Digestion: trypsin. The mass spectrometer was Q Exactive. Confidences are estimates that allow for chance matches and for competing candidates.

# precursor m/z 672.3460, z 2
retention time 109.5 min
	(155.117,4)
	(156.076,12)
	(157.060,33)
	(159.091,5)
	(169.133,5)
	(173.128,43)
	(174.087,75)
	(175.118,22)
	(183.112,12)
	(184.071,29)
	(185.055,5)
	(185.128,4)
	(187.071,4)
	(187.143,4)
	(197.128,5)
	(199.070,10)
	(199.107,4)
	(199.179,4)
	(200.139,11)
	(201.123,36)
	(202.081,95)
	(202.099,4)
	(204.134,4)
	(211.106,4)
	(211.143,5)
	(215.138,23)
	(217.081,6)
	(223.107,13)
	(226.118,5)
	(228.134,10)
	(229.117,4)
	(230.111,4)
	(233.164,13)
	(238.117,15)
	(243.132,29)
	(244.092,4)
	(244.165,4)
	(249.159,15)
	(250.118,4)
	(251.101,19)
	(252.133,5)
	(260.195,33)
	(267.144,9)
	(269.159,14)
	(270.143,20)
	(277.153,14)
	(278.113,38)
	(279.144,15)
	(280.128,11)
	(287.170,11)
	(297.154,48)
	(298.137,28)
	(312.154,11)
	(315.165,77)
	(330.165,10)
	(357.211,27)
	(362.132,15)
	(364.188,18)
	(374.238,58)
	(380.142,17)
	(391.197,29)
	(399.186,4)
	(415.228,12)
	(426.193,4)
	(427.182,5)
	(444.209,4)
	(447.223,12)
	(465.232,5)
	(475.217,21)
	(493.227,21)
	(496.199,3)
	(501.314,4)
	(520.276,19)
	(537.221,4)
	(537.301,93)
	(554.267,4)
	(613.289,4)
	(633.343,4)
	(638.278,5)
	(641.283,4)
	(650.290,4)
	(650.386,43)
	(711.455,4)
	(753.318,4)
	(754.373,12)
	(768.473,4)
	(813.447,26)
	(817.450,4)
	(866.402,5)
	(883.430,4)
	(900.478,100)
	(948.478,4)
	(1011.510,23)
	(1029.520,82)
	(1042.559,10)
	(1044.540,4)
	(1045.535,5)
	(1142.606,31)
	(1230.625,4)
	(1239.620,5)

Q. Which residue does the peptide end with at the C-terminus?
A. Lysine (K)

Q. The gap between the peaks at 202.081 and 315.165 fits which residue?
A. The match is leucine or isoleucine (L/I): gap 113.084, residue mass 113.084.

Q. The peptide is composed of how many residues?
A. Its length is 11 residues.

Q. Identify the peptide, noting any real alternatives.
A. NSIESYIYNIK (prob. 0.99)

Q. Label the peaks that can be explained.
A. 260.195 (y2+), 374.238 (y3+), 537.301 (y4+), 650.386 (y5+), 813.447 (y6+), 900.478 (y7+), 1029.520 (y8+), 1142.606 (y9+), 202.081 (b2+), 315.165 (b3+), 444.209 (b4+), 357.211 (y3-NH3+), 520.276 (y4-NH3+), 1011.510 (y8-H2O+), 184.071 (b2-H2O+), 185.055 (b2-NH3+), 297.154 (b3-H2O+), 298.137 (b3-NH3+), 426.193 (b4-H2O+), 427.182 (b4-NH3+), 174.087 (a2+), 287.170 (a3+), 173.128 (SI-CO internal), 183.112 (SI-H2O internal), 199.070 (ES-H2O internal), 200.139 (NI-CO internal), 201.123 (SI internal), 215.138 (IE-CO internal), 217.081 (ES internal), 223.107 (SY-CO internal), 228.134 (NI internal), 243.132 (IE internal), 249.159 (YI-CO internal), 250.118 (YN-CO internal), 251.101 (SY internal), 277.153 (YI internal), 278.113 (YN internal), 312.154 (SIE-H2O internal), 330.165 (SIE internal), 362.132 (ESY-H2O internal), 364.188 (SYI internal), 380.142 (ESY internal), 391.197 (IYN internal), 493.227 (IESY internal)